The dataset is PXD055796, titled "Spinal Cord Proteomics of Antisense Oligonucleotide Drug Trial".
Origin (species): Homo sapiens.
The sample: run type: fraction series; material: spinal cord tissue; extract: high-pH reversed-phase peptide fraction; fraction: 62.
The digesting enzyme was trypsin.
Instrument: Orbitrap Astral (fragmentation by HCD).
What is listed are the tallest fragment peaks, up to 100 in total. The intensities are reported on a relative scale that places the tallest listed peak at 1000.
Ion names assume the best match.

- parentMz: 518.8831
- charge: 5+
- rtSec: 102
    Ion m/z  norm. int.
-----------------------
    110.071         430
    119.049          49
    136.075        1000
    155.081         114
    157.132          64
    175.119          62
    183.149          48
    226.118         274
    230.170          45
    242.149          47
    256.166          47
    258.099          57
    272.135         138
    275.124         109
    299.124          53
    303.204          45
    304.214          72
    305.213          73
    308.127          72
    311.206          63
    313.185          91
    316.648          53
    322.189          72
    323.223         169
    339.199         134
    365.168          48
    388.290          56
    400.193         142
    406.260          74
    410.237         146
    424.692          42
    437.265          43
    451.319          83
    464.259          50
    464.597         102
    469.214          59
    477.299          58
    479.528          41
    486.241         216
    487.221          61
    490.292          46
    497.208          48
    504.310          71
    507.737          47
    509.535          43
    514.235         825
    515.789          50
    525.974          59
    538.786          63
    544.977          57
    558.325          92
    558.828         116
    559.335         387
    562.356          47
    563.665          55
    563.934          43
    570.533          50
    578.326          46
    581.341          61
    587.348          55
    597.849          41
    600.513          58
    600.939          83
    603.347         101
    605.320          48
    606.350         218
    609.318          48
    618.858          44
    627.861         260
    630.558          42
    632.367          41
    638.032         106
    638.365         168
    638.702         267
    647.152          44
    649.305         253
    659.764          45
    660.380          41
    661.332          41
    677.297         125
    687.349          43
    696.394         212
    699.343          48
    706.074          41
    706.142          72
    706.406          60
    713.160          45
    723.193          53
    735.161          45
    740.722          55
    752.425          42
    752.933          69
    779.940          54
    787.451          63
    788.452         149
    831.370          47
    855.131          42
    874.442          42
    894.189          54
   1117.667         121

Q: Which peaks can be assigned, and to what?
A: y1 at 175.12, y2(2+) at 304.21, y7 at 1117.67, y7(2+) at 559.34, y8(2+) at 627.86, y9(2+) at 696.39, y9(3+) at 464.60, y10(2+) at 752.93, y11(2+) at 788.45, y11(3+) at 525.97, y12(3+) at 563.67, y13(3+) at 587.35, y14(3+) at 606.35, y15(3+) at 638.70, b2 at 272.14, b3 at 400.19, b4 at 514.24, b5 at 677.30, b7 at 831.37, y8-H2O(2+) at 618.86, y11-NH3(2+) at 779.94, b4-NH3 at 497.21, a4 at 486.24, a5 at 649.31, internal PG at 155.08, internal PGA at 226.12, internal GAI at 242.15, internal AIA at 256.17, internal HH at 275.12, internal GAIA at 313.19, internal AIH at 322.19, internal PGAI at 339.20, internal PGAIA at 410.24, Imm-H at 110.07, Imm-Y at 136.08, intact tag at 305.21

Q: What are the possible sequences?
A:
* RDQNYPGAIAIHHPNVAEK[TMTpro]R (confidence 99%)

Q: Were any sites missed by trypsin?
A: 2; cleavage was missed after R1 and K19.

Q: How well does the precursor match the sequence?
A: The calculated value is m/z 518.8843, and the resulting error is -2.2 ppm.

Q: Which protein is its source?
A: Protease 1 (P15636, Achromobacter lyticus), residues 342 to 361.